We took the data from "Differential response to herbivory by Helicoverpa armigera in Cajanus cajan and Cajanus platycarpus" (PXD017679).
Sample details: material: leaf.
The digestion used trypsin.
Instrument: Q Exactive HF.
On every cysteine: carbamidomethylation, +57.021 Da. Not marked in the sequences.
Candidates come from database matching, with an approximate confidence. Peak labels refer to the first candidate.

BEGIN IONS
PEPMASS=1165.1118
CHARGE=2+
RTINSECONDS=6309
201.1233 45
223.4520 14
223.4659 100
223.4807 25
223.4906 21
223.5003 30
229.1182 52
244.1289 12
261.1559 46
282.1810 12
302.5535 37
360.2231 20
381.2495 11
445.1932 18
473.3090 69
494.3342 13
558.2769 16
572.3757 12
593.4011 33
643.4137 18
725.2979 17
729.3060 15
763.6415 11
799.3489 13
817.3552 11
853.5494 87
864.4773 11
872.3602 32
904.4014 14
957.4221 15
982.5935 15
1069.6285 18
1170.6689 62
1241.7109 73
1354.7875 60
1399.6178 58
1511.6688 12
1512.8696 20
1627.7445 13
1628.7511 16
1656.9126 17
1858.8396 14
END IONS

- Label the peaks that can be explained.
  261.1559  y2 +NK
360.2231  y3 +V
473.3090  y4 +L
572.3757  y5 +V
643.4137  y6 +A
853.5494  y8 +PL
982.5935  y9 +E
1069.6285  y10 +S
1170.6689  y11 +T
1241.7109  y12 +A
1354.7875  y13 +L
1512.8696  y15 +SA
1656.9126  y17 +GS
229.1182  b2 +DI
558.2769  b5 +LDT
817.3552  b8 +DGS
244.1289  y2-17
799.3489  b8-18
957.4221  b10-18
201.1233  a2
282.1810  int. PLA
381.2495  int. PLAV
445.1932  int. LDTD
494.3342  int. PLAVL
593.4011  int. PLAVLV

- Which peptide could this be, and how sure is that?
  DILDTDGSSALATSEPLAVLVNK
Assignment confidence: 0.99
Runners-up: -
Probable co-eluting peptide: LNSGVMVVEPSETLFNDMMSK (2+), giving y6 725.2979, y7 872.3602, y12 1399.6178, y14 1627.7445